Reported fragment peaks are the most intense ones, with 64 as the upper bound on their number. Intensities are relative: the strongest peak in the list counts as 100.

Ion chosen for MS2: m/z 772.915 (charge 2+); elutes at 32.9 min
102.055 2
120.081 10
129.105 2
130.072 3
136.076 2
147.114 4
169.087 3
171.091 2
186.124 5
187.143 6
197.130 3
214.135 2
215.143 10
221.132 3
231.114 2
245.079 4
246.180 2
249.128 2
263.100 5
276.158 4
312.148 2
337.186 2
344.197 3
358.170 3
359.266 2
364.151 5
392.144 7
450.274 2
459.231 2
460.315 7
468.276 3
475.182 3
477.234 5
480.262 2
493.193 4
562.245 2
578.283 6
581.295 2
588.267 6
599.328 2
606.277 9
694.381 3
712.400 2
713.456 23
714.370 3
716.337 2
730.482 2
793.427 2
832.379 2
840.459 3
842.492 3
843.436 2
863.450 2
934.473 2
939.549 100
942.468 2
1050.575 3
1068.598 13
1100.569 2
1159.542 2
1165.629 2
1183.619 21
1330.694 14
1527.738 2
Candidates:
1. LTFDEPEPGVTIVK [firm]
Modifications: none | Calculated mass: 1543.8134 Da | Explained intensity: 77% | Species: Cucumis melo | Order not fixed by the main ion series: L1-T2, P8-V10
Peak labels:
- y1 +K, 147.114
- y2 +V, 246.180
- y3 +I, 359.266
- y4 +T, 460.315
- y7 +PGV, 713.456
- y8 +E, 842.492
- y9 +P, 939.549
- y10 +E, 1068.598
- y11 +D, 1183.619
- y12 +F, 1330.694
- b2 +LT, 215.143
- b4 +FD, 477.234
- b5 +E, 606.277
- b7 +PE, 832.379
- y10-H2O, 1050.575
- y11-H2O, 1165.629
- b2-H2O, 197.130
- b3-H2O, 344.197
- b4-H2O, 459.231
- b5-H2O, 588.267
- a2, 187.143
- a5, 578.283
- int. DE, 245.079
- int. TFD, 364.151
- int. FDE, 392.144
- int. TFDE, 493.193
- int. PEPGVT, 581.295
- imm. E, 102.055
- imm. F, 120.081

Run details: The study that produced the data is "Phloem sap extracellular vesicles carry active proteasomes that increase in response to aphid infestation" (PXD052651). Species: Cucumis melo var. momordica. The sample: material: phloem sap extracellular vesicles. Digestion: trypsin. The instrument in this experiment was TripleTOF 5600.